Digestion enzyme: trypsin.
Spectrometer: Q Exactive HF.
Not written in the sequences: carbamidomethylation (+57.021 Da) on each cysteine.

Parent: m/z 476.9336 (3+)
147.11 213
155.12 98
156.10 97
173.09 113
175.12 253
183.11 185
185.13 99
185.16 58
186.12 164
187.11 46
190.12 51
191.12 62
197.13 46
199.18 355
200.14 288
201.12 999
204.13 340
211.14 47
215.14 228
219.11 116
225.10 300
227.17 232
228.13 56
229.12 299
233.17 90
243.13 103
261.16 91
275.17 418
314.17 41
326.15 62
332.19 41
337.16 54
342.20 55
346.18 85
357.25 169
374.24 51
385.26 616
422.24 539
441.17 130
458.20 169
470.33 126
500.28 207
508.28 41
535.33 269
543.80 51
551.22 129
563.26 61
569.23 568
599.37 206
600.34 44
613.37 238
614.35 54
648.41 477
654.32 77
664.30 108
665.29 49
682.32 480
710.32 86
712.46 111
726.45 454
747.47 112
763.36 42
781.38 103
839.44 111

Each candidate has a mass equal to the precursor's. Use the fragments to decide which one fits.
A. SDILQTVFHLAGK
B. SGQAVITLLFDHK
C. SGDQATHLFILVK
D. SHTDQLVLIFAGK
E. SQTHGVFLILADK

Candidate D, SHTDQLVLIFAGK. Match counts for b and y ions: 3 for A, 1 for B, 1 for C, 14 for D and 1 for E.

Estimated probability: 99%
Identified fragments: 147.11 y1, 186.12 y2-H2O, 187.11 y2-NH3, 204.13 y2, 225.10 b2, 275.17 y3, 326.15 b3, 374.24 y7^2+, 422.24 y4, 441.17 b4, 535.33 y5, 551.22 b5-H2O, 569.23 b5, 648.41 y6, 654.32 a6, 664.30 b6-H2O, 665.29 b6-NH3, 682.32 b6, 747.47 y7, 781.38 b7